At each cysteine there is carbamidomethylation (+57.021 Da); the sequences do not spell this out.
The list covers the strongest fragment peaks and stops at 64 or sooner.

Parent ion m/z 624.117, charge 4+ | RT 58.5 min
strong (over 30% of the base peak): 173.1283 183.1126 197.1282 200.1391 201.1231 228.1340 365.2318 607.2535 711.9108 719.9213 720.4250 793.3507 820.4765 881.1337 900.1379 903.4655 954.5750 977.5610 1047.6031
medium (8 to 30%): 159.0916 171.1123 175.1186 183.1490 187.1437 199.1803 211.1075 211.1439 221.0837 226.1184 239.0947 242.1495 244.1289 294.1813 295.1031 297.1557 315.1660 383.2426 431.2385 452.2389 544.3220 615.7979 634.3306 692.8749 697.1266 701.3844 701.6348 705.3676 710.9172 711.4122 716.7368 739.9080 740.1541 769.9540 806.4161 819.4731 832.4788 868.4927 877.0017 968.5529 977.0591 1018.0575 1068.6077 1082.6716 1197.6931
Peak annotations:
  294.1813 y2
  431.2385 y3
  544.3220 y4
  954.5750 y8
  1082.6716 y9
  1197.6931 y10
  719.9213 y12++
  877.0017 y15++
  977.0591 y17++
  228.1340 b2
  710.9172 y12-H2O++
  711.4122 y12-NH3++
  868.4927 y15-NH3++
  968.5529 y17-NH3++
  1068.6077 y19-NH3++
  211.1075 b2-NH3
  200.1391 a2
  297.1557 internal NIS-H2O
  315.1660 internal NIS
  711.9108 y12-NH3++ 13C
  720.4250 y12++ 13C
  977.5610 y17++ 13C
Top candidate: INISLSLNTVQIDKPTIVLHFK (0.90)
Modified residues: none; Monoisotopic mass: 2492.4366 Da; Backbone bonds with an ion: 10 of 21; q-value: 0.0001; Species: Drosophila melanogaster; Observed mass: 2492.439 Da

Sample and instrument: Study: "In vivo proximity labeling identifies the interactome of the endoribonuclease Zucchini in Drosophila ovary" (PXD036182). Sample from Drosophila melanogaster. Sample details: material: ovary; genotype: transgenic Zucchini-TurboID; treatment: bait: Zucchini-TurboID; extract: streptavidin-enriched biotinylated peptides. The digestion used trypsin. Run on Orbitrap Eclipse, fragmented with HCD.